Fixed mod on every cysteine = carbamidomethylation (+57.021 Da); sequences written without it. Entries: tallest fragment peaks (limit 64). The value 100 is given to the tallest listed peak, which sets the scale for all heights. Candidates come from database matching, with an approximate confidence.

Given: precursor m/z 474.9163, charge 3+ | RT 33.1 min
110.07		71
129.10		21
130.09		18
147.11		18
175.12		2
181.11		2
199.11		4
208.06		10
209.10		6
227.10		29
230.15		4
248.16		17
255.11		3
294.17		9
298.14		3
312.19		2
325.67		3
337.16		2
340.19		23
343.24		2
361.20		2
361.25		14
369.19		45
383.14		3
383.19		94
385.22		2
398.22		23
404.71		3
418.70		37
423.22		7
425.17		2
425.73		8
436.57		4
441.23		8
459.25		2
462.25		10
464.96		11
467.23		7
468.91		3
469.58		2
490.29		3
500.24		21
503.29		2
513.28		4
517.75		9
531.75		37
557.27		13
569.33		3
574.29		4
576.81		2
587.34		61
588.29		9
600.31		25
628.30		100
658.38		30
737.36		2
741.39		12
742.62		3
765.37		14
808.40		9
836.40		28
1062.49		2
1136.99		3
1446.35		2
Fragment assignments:
147.11,y1+
248.16,y2+
361.25,y3+
490.29,y4+
587.34,y5+
294.17,y5++
658.38,y6+
398.22,y7++
462.25,y9++
436.57,y12+++
385.22,b3+
500.24,b4+
557.27,b5+
628.30,b6+
765.37,b7+
383.19,b7++
836.40,b8+
418.70,b8++
467.23,b9++
1062.49,b10+
531.75,b10++
588.29,b11++
129.10,y1-H2O+
130.09,y1-NH3+
230.15,y2-H2O+
343.24,y3-H2O+
569.33,y5-H2O+
255.11,b2-NH3+
600.31,a6+
737.36,a7+
808.40,a8+
468.91,precursor-H2O+++
181.11,internal AH-CO
199.11,internal PE-CO
209.10,internal AH
227.10,internal PE
298.14,internal APE
340.19,internal PEL
441.23,internal PELT
110.07,imm. H
Proposed peptides:
1. DRLDGAHAPELTK 0.99
Formula: C60H99N19O21; Calculated monoisotopic mass: 1421.7263 Da; Mass error: +0.5 ppm; Bond coverage: 11 of 12; Source protein: Glutaredoxin-3 (GLRX3, O76003); Protein's organism: Homo sapiens; Measured neutral mass: 1421.727 Da

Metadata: Species of origin: Homo sapiens. Fragmented using HCD.